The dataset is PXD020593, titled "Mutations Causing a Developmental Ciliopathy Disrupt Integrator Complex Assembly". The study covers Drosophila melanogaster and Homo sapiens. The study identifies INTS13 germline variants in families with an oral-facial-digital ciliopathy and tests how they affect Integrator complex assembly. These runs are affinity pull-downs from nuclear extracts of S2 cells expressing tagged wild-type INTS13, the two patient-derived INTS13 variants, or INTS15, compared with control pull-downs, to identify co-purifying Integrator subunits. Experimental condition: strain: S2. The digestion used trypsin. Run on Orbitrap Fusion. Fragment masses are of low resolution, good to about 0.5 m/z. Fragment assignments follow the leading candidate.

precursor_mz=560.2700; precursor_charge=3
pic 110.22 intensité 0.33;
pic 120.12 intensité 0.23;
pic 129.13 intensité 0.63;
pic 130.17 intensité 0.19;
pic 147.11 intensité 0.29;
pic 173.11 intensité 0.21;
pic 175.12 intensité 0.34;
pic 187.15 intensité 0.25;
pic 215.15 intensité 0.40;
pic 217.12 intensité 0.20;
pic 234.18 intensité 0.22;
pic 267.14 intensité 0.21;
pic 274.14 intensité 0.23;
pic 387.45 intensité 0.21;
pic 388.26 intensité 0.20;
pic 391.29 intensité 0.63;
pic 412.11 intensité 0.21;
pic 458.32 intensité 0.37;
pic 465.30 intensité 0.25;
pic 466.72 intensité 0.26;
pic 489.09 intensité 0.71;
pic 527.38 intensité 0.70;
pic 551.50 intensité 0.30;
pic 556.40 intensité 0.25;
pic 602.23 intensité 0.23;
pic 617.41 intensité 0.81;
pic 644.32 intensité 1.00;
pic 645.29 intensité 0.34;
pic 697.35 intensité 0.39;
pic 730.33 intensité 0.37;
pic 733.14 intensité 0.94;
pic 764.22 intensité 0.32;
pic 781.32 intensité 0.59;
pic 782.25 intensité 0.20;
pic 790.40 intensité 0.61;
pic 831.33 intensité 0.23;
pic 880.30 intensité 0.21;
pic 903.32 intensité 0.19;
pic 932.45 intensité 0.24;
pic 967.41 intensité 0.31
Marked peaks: 110.22 [imm(H)]; 173.11 [y3^2+]; 175.12 [y1]; 187.15 [a2]; 215.15 [b2]; 391.29 [y7^2+]; 412.11 [y11^3+]; 458.32 [y4]; 465.30 [y12^3+]; 489.09 [y13^3+]; 527.38 [y14^3+]; 602.23 [b11-H2O^2+]; 617.41 [y11^2+]; 644.32 [y6]; 645.29 [y6 isotope]; 697.35 [y12^2+]; 733.14 [y13^2+]; 781.32 [y7]; 782.25 [y7 isotope]; 790.40 [y14^2+]; 880.30 [y8 or b8-H2O]; 967.41 [y9]
Proposed sequence: VDAC[+57.0215]HESVHGEIGLR
Match probability: 99%
Modified residues: carbamidomethylation on C4 | Calculated mass: 1677.7893 Da | Precursor error: -0.7 ppm | Cleavages seen: 10 of 14 | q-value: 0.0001 | Protein: U4/U6 small nuclear ribonucleoprotein Prp31 (Prp31, Q9VUM1) | Neutral mass: 1677.788 Da | Order taken from the database: H5-E6, S7-V8, G10-E11, G13-L14